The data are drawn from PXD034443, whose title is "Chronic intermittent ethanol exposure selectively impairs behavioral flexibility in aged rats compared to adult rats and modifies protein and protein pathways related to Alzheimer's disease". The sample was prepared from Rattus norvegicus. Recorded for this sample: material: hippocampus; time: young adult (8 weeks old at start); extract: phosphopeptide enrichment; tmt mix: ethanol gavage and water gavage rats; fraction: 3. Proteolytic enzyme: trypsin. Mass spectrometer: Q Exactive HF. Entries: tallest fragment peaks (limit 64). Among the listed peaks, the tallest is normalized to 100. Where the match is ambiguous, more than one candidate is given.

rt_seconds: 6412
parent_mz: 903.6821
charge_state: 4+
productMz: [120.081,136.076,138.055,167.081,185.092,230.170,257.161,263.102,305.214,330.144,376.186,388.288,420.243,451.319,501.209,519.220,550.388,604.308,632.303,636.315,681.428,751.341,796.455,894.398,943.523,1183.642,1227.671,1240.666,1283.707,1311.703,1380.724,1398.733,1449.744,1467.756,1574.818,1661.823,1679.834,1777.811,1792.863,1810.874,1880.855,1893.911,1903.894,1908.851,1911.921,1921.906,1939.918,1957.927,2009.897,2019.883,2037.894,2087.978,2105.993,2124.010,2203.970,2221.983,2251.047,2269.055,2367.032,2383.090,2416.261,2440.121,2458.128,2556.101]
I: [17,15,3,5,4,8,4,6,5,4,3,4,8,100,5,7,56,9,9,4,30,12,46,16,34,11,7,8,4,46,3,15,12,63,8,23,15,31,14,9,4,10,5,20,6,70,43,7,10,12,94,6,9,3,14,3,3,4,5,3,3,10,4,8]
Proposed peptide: [+304.2071]-HRASTTDSSGASSPDM[+15.9949]EPSYGGGLFDMVK[+304.2071]
Estimated confidence: 0.65
Not ruled out: [+304.2071]-HRASTTDSSGASSP[+15.9949]DMEPSYGGGLFDMVK[+304.2071], 0.15; [+304.2071]-H[+15.9949]RASTTDSSGASSPDMEPSYGGGLFDMVK[+304.2071], 0.10
Protein: Auxilin (Dnajc6, A0A8I6AMT9); Protein positions: 54-82; Taxon: Rattus norvegicus; Measured neutral mass: 3610.699 Da
Peak annotations, taking the likeliest candidate: 120.08: Imm-F, 136.08: Imm-Y, 167.08: int(SP-H2O), 185.09: int(SP), 263.10: int(FD), 305.21: whole tag, 376.19: int(LFD), 420.24: b5-H2O^2, 451.32: y1, 519.22: int(PSYGGG), 550.39: y2, 681.43: y3, 796.46: y4, 943.52: y5, 1227.67: y9, 1574.82: y12, 1908.85: b16, 2019.88: b17-H2O, 2037.89: b17, 2203.97: b19-H2O, 2221.98: b19, 2367.03: b20-H2O, 2556.10: b23